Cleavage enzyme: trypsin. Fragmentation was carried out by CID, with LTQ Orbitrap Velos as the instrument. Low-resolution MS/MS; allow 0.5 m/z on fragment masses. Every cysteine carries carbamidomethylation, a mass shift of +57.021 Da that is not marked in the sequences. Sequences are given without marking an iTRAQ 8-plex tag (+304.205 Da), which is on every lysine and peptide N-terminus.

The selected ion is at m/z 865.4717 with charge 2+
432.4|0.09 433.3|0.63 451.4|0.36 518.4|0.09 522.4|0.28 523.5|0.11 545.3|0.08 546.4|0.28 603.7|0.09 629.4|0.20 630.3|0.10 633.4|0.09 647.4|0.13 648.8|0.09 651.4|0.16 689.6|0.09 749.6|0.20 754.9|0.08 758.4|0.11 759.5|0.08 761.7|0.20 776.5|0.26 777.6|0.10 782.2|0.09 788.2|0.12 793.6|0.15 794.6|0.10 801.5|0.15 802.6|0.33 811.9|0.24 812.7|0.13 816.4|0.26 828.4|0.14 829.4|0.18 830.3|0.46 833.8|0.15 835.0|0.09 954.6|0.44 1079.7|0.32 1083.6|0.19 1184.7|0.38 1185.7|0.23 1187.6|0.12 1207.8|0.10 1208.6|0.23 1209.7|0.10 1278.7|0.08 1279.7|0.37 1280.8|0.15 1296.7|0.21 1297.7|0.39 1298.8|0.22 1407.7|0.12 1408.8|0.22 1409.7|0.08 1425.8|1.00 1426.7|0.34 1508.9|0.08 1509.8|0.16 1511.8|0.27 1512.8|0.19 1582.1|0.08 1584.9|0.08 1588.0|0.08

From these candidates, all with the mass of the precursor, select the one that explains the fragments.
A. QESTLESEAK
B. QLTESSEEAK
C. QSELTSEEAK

B

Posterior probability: 99%
Peak labels: 433.3 b1 | 954.6 y6 | 1297.7 y9 | 1184.7 y8 | 1279.7 b9 | 451.4 y1 | 1079.7 b7 | 522.4 y2 | 546.4 b2 | 776.5 b4 | 1185.7 y8 M+1 | 1208.6 b8 | 1298.8 y9 M+1 | 629.4 b3-H2O | 1083.6 y7 | 651.4 y3 | 647.4 b3 | 523.5 y2 M+1 | 758.4 b4-H2O | 630.3 b3-H2O M+1 | 777.6 b4 M+1 | 1209.7 b8 M+1 | 518.4 a2